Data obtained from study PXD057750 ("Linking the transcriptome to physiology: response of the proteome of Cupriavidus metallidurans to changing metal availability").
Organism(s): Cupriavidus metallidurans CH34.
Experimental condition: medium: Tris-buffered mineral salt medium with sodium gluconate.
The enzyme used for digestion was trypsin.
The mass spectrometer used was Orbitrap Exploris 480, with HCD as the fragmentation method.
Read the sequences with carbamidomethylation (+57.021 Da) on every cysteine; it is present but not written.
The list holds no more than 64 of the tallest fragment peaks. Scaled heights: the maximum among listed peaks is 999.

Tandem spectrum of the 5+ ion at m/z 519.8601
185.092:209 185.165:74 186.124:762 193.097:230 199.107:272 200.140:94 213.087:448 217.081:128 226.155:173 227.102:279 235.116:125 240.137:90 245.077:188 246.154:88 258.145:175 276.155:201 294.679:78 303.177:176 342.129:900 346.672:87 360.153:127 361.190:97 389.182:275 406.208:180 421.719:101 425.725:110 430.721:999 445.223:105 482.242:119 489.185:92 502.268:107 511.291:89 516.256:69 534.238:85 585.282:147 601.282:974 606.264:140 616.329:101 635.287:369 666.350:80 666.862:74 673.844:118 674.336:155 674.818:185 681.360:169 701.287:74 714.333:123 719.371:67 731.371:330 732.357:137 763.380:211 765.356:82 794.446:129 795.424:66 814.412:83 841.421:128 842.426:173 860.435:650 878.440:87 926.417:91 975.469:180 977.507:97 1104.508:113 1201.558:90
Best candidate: unidentified